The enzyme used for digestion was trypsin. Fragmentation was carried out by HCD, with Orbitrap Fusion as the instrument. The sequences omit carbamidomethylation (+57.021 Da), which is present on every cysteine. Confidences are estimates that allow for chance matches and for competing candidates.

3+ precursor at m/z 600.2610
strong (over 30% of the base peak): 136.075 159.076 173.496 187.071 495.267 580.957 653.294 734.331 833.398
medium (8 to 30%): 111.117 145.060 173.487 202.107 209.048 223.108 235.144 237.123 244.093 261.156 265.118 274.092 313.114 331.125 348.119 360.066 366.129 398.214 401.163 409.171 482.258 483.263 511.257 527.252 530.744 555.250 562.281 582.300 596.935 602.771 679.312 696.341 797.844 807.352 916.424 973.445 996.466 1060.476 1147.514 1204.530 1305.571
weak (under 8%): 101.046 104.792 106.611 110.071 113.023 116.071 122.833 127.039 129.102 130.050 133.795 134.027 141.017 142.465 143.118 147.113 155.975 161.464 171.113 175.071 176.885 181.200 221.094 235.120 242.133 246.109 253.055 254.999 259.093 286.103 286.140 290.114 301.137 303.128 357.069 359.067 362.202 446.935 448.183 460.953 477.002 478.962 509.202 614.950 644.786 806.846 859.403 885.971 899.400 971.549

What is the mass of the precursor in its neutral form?
1797.761 Da, where the mass equals 3 times (m/z − 1.00728).

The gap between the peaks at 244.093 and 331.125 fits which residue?
Subtraction gives 87.032, which matches the residue mass of serine (S) (87.032).

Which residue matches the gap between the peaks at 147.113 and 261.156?
The residue mass of asparagine (N) is 114.043, which matches the gap of 114.043.

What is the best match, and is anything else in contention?
  DAGSYTGSSGGYNSPHNK [99%]

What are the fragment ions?
- 110.071: imm. H
- 129.102: y_1-18
- 136.075: imm. Y
- 145.060: int. GS
- 147.113: y_1
- 159.076: a_2
- 175.071: int. SS
- 187.071: b_2
- 235.120: int. PH
- 237.123: int. YT-28
- 244.093: b_3
- 246.109: int. TGS
- 261.156: y_2
- 265.118: int. YT
- 303.128: a_4
- 313.114: b_4-18
- 331.125: b_4
- 398.214: y_3
- 409.171: int. GSYT
- 495.267: y_4
- 530.744: y_10^2
- 582.300: y_5
- 602.771: y_12^2
- 644.786: y_13-17^2
- 653.294: y_13^2
- 679.312: y_6-17
- 696.341: y_6
- 797.844: y_16-18^2
- 806.846: y_16^2
- 807.352: y_16^2 iso1
- 859.403: y_7
- 899.400: y_8-17
- 916.424: y_8
- 973.445: y_9
- 1060.476: y_10
- 1147.514: y_11
- 1204.530: y_12
- 1305.571: y_13

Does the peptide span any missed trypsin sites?
No missed sites.

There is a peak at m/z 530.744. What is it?
m/z 530.744 is due to y_10^2, that is, the last 10 residues (SGGYNSPHNK), charge 2+.